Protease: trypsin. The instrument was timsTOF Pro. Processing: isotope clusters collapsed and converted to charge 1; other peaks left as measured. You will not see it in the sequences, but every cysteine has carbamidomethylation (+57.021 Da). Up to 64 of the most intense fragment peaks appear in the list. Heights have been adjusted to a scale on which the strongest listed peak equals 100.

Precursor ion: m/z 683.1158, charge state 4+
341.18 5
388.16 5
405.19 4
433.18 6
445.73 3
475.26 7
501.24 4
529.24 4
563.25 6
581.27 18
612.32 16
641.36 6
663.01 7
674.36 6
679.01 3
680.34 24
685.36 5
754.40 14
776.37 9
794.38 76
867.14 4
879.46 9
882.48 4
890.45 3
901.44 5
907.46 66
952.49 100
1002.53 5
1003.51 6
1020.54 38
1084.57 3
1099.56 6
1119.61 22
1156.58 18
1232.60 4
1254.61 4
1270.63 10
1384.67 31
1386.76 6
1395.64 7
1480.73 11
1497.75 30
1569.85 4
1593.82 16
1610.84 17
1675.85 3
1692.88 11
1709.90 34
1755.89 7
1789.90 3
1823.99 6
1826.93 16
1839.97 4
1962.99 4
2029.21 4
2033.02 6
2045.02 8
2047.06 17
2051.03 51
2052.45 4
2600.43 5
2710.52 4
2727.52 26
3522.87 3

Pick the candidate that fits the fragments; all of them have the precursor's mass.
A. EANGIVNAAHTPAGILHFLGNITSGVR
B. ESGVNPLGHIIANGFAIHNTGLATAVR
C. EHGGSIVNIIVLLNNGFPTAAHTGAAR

C, sequence EHGGSIVNIIVLLNNGFPTAAHTGAAR. Match counts for b and y ions: 2 for A, 1 for B and 18 for C.

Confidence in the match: very high, 99%
Peak identities:
  475.26 y5
  612.32 y6
  754.40 y8
  952.49 y10
  1099.56 y11
  1156.58 y12
  1270.63 y13
  1384.67 y14
  1497.75 y15
  1610.84 y16
  1709.90 y17
  2600.43 y26
  581.27 b6
  680.34 b7
  794.38 b8
  907.46 b9
  1020.54 b10
  1119.61 b11
  1480.73 y15-NH3
  1593.82 y16-NH3
  1692.88 y17-NH3
  563.25 b6-H2O
  776.37 b8-H2O
  445.73 b9-NH3++
  1002.53 b10-H2O
  1003.51 b10-NH3
  879.46 a9
  341.18 int PTAA
  433.18 int NNGF